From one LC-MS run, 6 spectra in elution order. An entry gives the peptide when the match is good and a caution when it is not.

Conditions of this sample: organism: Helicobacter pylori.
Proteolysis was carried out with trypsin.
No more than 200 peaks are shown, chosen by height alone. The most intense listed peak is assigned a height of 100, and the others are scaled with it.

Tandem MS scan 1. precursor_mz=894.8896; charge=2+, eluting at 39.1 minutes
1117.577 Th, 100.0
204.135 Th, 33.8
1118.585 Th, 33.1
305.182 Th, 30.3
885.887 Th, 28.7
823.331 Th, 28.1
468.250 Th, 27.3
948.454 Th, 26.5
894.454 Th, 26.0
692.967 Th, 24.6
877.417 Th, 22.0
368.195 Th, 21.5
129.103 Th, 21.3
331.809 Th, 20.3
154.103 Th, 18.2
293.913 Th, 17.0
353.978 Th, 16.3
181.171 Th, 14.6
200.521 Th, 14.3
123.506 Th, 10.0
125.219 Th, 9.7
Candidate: EGSGC[Carbamidomethyl]HNVAVM[Oxidation]YYTGK
Assignment confidence: 0.90
Fragment ions:
129.103: y1-H2O
204.135: y2
305.182: y3
468.250: y4
823.331: b8-H2O
877.417: y7
885.887: prec-H2O++
948.454: y8

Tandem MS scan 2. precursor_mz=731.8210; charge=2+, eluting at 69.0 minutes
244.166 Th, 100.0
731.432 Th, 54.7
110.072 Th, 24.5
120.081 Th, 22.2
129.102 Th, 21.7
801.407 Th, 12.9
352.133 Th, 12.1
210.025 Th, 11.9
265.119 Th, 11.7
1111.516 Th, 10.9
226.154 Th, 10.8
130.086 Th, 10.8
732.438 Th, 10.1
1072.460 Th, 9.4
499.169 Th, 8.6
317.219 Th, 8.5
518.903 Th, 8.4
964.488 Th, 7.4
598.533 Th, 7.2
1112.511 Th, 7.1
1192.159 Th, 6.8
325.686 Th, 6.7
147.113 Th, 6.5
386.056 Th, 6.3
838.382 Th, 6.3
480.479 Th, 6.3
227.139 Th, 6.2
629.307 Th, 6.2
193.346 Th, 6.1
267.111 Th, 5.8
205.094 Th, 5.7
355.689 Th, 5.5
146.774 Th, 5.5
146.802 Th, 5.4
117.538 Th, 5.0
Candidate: M[Oxidation]GFM[Oxidation]YSQGDAVPK
Assignment confidence: 0.90
Fragment ions:
120.081: imm(F)
129.102: y1-H2O
130.086: y1-NH3
147.113: y1
226.154: y2-H2O
227.139: y2-NH3
244.166: y2
352.133: b3
499.169: b4
801.407: y8
964.488: y9
1111.516: y10
1112.511: y10 iso1

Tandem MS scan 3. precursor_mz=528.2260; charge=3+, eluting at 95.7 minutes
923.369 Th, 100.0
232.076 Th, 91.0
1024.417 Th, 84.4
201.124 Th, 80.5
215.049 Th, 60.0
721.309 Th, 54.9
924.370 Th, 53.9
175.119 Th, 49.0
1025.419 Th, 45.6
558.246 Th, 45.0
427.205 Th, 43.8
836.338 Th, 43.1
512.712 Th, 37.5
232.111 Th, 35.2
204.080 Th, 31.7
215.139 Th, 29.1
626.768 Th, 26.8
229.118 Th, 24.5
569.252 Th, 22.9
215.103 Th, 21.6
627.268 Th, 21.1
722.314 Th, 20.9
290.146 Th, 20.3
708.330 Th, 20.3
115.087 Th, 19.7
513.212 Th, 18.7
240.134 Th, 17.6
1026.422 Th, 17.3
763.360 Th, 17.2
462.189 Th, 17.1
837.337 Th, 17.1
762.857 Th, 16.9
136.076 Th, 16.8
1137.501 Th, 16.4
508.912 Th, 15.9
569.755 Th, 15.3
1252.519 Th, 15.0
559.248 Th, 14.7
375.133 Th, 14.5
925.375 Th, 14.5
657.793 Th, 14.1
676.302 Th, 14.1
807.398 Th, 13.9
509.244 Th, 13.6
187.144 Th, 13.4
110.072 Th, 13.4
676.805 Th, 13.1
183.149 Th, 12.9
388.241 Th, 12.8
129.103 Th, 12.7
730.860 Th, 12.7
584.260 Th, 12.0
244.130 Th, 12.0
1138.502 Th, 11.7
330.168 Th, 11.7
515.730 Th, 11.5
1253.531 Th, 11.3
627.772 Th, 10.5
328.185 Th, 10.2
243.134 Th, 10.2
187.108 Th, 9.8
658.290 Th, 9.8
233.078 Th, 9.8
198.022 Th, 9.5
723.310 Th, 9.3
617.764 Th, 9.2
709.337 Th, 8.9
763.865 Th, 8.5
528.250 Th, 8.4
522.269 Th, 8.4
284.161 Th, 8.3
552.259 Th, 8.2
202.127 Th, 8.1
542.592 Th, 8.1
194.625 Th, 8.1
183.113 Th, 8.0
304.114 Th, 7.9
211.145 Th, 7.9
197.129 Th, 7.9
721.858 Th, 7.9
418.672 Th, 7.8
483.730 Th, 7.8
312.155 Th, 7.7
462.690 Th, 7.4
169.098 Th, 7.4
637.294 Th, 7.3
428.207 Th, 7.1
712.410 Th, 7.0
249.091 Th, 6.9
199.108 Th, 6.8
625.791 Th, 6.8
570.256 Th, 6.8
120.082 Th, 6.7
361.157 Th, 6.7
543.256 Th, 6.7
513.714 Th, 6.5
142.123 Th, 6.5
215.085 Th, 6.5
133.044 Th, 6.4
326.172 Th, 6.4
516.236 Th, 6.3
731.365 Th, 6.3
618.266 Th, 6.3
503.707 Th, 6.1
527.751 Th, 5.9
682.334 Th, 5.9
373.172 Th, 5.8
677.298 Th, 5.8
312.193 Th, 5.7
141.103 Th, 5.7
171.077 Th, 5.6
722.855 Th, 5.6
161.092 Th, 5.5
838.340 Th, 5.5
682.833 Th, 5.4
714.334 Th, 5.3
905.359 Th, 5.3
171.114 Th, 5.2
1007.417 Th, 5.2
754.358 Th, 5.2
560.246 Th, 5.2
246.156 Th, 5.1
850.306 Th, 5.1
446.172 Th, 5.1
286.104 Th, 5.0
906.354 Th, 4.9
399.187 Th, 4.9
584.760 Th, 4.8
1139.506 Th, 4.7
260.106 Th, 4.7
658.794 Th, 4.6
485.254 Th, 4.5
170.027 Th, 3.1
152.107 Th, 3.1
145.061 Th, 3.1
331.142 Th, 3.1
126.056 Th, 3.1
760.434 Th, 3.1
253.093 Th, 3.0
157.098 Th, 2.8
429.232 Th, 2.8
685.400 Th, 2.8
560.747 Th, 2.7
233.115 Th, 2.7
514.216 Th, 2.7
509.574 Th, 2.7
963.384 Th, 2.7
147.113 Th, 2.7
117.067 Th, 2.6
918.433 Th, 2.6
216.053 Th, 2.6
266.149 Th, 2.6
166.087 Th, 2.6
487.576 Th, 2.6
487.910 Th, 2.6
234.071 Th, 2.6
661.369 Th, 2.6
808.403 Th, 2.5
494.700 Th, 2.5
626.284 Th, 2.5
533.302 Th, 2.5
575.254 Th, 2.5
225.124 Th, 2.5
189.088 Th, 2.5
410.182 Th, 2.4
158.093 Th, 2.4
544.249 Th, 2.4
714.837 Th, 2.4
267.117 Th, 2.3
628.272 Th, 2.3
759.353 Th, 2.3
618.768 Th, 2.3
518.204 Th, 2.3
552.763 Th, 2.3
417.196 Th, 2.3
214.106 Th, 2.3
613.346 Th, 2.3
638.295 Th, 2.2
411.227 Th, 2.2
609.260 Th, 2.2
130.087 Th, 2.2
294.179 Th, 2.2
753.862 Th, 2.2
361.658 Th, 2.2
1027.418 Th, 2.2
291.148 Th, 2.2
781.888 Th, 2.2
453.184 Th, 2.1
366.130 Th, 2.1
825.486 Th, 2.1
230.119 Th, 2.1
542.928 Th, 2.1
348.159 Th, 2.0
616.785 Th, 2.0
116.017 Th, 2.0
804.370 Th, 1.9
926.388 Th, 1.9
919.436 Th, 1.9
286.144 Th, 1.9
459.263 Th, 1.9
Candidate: AC[Carbamidomethyl]VDLTSDYMHDR
Assignment confidence: 0.99
Fragment ions:
110.072: imm(H)
133.044: imm(C(cam))
136.076: imm(Y)
158.093: y1-NH3
161.092: int(TS-CO)
171.077: int(TS-H2O)
175.119: y1
187.108: int(VD-CO)
187.144: int(LT-CO)
189.088: int(TS)
197.129: int(LT-H2O)
201.124: int(DL-CO)
202.127: int(DL-CO) iso1
204.080: a2
214.106: y3++
215.103: int(VD)
215.139: int(LT)
229.118: int(DL)
230.119: int(DL) iso1
232.076: b2
232.111: int(C[Carbamidomethyl]V-CO)
233.078: b2 iso1
233.115: int(C[Carbamidomethyl]V-CO) iso1
253.093: int(HD)
260.106: int(C[Carbamidomethyl]V)
286.104: int(TSD-H2O)
290.146: y2
291.148: y2 iso1
304.114: int(TSD)
312.155: int(DLT-H2O)
328.185: int(VDL)
330.168: int(DLT)
331.142: b3
361.157: y5++
361.658: y5++ iso1
366.130: int(SDY)
375.133: int(C[Carbamidomethyl]VD)
410.182: y3-NH3
417.196: int(DLTS)
418.672: y6++
427.205: y3
428.207: y3 iso1
429.232: int(VDLT)
446.172: b4
453.184: y7-H2O++
462.189: y7++
462.690: y7++ iso1
503.707: y8-H2O++
512.712: y8++
513.212: y8++ iso1
513.714: y8++ iso2
514.216: y8++ iso3
558.246: y4
559.248: y4 iso1
560.246: y4 iso2
569.252: y9++
569.755: y9++ iso1
570.256: y9++ iso2
617.764: y10-H2O++
618.266: y10-H2O++ iso1
618.768: y10-H2O++ iso2
626.768: y10++
627.268: y10++ iso1
627.772: y10++ iso2
628.272: y10++ iso3
676.302: y11++
676.805: y11++ iso1
721.309: y5
722.314: y5 iso1
836.338: y6
837.337: y6 iso1
838.340: y6 iso2
905.359: y7-H2O
923.369: y7
924.370: y7 iso1
925.375: y7 iso2
1007.417: b9-H2O
1024.417: y8
1025.419: y8 iso1
1026.422: y8 iso2
1027.418: y8 iso3
1137.501: y9
1138.502: y9 iso1
1139.506: y9 iso2
1252.519: y10
1253.531: y10 iso1

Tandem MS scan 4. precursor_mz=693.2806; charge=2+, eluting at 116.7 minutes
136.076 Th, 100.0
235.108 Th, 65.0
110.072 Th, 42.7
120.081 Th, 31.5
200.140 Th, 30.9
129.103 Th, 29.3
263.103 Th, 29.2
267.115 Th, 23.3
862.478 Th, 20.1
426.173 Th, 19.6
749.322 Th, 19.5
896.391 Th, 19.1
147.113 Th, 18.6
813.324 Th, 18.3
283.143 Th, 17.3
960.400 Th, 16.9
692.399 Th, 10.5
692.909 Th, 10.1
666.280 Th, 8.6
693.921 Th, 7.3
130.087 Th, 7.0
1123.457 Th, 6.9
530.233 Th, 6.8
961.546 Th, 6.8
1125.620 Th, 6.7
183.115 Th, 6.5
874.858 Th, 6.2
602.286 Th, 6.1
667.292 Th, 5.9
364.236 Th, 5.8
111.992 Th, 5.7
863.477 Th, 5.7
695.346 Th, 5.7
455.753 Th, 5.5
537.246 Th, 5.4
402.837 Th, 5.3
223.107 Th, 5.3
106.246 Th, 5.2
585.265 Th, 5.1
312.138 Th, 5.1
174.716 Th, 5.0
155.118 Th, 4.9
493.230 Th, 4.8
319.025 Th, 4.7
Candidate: DFYFM[Oxidation]EM[Oxidation]NTR
Assignment confidence: 0.99
Fragment ions:
120.081: imm(F)
136.076: imm(Y)
235.108: a2
263.103: b2
537.246: y4
602.286: y5-CH4SO
749.322: y6-CH4SO
813.324: y6
896.391: y7-CH4SO
960.400: y7
1123.457: y8

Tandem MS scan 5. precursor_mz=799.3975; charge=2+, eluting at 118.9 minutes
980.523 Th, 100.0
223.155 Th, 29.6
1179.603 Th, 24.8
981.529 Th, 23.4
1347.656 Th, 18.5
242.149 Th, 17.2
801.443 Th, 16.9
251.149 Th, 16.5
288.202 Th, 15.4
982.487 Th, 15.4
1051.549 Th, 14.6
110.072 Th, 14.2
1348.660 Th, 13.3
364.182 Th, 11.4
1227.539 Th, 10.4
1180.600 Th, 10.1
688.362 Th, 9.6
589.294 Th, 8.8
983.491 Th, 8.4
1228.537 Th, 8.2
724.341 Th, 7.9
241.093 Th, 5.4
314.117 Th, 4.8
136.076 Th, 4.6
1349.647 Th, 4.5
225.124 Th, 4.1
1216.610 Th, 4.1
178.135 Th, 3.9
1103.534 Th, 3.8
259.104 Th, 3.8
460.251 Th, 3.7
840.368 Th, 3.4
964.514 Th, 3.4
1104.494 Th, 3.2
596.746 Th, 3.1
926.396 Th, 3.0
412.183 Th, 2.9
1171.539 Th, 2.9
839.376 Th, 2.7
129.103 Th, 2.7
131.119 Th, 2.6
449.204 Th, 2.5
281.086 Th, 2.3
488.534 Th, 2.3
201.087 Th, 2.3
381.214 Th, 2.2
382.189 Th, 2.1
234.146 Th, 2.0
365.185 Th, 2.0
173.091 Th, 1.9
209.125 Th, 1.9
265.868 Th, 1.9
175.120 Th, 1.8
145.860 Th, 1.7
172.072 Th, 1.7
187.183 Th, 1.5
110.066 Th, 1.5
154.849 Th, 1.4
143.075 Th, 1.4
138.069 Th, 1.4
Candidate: HIMLEDVGEEGQLK
Assignment confidence: 0.60
Fragment ions:
110.072: imm(H)
129.103: y1-H2O
223.155: a2
251.149: b2
364.182: b3-H2O
365.185: b3-H2O iso1
382.189: b3
1103.534: y10
1216.610: y11
1347.656: y12
1348.660: y12 iso1

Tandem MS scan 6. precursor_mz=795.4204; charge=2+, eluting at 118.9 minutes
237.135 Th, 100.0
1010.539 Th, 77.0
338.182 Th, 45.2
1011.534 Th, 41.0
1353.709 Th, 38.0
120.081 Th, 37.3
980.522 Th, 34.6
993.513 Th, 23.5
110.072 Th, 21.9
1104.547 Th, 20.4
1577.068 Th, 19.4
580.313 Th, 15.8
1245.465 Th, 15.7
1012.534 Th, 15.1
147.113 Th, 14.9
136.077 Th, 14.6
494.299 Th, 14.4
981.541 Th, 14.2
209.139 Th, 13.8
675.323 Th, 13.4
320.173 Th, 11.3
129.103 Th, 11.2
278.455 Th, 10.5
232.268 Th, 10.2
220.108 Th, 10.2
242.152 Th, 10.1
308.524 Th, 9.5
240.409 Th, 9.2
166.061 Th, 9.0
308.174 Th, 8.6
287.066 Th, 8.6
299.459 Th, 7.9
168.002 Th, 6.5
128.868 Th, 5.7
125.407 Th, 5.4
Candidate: VHTIEPGAYGAYLAK
Assignment confidence: 0.90
Fragment ions:
110.072: imm(H)
129.103: y1-H2O
136.077: imm(Y)
147.113: y1
209.139: a2
237.135: b2
320.173: b3-H2O
338.182: b3
494.299: y4
580.313: b5
993.513: y10-NH3
1010.539: y10
1011.534: y10 iso1
1012.534: y10 iso2
1353.709: y13